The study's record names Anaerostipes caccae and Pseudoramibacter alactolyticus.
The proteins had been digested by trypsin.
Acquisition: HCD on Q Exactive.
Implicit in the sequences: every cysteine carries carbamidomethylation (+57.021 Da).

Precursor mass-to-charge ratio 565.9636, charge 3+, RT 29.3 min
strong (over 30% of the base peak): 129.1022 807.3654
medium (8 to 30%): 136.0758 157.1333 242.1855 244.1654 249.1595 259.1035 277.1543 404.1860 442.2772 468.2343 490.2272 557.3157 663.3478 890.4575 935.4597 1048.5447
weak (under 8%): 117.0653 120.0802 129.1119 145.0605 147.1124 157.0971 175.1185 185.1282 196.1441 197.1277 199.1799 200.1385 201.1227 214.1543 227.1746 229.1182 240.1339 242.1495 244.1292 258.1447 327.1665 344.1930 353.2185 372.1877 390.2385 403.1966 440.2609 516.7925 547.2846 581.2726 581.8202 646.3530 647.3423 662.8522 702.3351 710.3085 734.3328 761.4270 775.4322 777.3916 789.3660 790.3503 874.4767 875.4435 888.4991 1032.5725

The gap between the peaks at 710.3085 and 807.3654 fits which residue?
The distance between the peaks is 97.0569, which fits the residue mass of proline (P), 97.0528.

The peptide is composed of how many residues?
Its length is 15 residues.

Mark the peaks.
ion	m/z
y1	175.1185
y5	581.2726
y6	710.3085
y7	807.3654
y7^2	404.1860
y8	935.4597
y8^2	468.2343
y9	1048.5447
y11^2	662.8522
b2	145.0605
b3	259.1035
b4	372.1877
a2	117.0653
a4	344.1930
internal-LL-CO	199.1799
internal-LL	227.1746
internal-LK	242.1855
internal-LY-CO	249.1595
internal-LY	277.1543
internal-LYL	390.2385
R immonium	129.1119
Y immonium	136.0758
y11^2+i	663.3478

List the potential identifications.
SGNLYLLKPESSMTR
P(correct): 0.99
Other contenders: none in contention

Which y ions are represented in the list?
y1, y5, y6, y7, y8, y9 and y11.